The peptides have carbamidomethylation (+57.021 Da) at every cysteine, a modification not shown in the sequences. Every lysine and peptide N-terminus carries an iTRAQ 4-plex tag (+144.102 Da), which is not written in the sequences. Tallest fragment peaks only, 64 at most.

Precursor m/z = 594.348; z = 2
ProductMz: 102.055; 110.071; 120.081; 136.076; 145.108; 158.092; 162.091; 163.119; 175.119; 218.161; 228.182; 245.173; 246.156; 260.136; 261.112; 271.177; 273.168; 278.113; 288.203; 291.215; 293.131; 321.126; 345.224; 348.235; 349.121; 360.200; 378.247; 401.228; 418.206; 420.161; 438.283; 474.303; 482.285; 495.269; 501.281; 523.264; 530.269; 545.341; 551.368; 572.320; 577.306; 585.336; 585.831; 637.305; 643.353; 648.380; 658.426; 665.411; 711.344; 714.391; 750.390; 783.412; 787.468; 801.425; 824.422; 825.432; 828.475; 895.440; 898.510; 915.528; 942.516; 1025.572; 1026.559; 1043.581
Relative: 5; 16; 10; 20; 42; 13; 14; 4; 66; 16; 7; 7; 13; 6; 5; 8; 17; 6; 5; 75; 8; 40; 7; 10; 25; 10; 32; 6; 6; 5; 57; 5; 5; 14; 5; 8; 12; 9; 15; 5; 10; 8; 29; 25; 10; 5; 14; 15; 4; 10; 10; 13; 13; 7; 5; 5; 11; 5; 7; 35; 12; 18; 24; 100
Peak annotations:
175.119: y1
288.203: y2
474.303: y4
545.341: y5
658.426: y6
787.468: y7
915.528: y8
273.168: b1
401.228: b2
530.269: b3
643.353: b4
714.391: b5
801.425: b6
158.092: y1-NH3
271.177: y2-NH3
783.412: b6-H2O
245.173: a1
585.336: precursor-H2O++
585.831: precursor-NH3++
102.055: imm E
145.108: intact tag
Match: QQELASVLR - 99%
Modifications: only the fixed ones | Elemental formula: C48[13C]3H90N15[15N]O16 | Explained intensity: 32% | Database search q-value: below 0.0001 | Protein's organism: Mus musculus | Precursor neutral mass: 1186.681 Da | Residues whose order the peaks leave open: none

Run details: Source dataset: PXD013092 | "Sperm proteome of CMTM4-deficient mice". Organism(s): Mus musculus. Experimental condition: material: sperm; itraq mix: Cmtm4 knockout and wild type. Protein digestion was performed with trypsin. Acquired on Q Exactive.